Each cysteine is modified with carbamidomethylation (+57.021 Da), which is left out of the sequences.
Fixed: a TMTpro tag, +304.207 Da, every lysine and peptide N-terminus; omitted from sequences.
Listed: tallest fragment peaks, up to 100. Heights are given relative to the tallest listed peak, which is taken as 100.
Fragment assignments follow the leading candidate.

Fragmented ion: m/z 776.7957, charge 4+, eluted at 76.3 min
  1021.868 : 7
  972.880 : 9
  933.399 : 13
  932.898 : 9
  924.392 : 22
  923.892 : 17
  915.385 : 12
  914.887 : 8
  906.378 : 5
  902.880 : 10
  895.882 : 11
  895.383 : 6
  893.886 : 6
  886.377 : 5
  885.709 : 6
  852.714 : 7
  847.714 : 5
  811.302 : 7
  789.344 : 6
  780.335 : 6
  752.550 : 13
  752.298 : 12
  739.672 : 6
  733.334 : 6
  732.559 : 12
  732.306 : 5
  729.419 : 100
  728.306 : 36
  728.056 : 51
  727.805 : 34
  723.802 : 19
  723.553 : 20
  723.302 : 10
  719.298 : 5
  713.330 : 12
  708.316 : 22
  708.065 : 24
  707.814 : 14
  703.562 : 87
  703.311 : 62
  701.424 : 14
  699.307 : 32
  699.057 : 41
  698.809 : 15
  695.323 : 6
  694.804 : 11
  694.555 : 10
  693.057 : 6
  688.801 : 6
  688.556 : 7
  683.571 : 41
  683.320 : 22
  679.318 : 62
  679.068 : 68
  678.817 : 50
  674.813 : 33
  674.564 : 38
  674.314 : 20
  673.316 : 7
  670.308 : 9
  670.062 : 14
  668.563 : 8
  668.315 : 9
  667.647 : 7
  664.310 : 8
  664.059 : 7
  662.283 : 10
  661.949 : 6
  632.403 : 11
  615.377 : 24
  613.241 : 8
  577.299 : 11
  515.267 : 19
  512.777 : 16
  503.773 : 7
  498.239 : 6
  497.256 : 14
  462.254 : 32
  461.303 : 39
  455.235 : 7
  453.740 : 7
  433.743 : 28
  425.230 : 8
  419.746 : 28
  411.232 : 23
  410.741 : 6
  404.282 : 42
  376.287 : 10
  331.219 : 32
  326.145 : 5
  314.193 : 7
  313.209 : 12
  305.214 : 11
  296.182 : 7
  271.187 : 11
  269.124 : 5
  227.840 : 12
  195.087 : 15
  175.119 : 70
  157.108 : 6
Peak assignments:
m/z 157.108: y1-H2O
m/z 175.119: y1
m/z 269.124: int. PGN
m/z 305.214: whole tag
m/z 313.209: y2-H2O
m/z 314.193: y2-NH3
m/z 326.145: int. GPGN
m/z 331.219: y2
m/z 376.287: a1
m/z 404.282: b1
m/z 425.230: b6-NH3 2+
m/z 433.743: b6 2+
m/z 453.740: b7-NH3 2+
m/z 461.303: b2
m/z 462.254: b7 2+
m/z 503.773: b8-H2O 2+
m/z 512.777: b8 2+
m/z 515.267: y4-H3PO4
m/z 577.299: b9 2+
m/z 613.241: y4
m/z 615.377: b4
m/z 701.424: a5
m/z 729.419: b5
m/z 752.298: parent-H3PO4 4+
m/z 752.550: parent-H3PO4 4+ 13C
m/z 811.302: y6-H3PO4
Leading candidate: VGPGNHGTEGS[Phospho]GGERHS[Phospho]DT[Phospho]DS[Phospho]DRR
Probability: 55%
Close rivals: VGPGNHGT[Phospho]EGSGGERHS[Phospho]DT[Phospho]DS[Phospho]DRR (15%); VGPGNHGT[Phospho]EGS[Phospho]GGERHSDT[Phospho]DS[Phospho]DRR (10%)
Neutral mass: 3103.154 Da

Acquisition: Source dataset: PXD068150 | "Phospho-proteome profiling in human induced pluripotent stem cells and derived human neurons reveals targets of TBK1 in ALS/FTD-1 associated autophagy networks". The sample is from Homo sapiens. Protease for the digest: trypsin. Method used for fragmentation: HCD.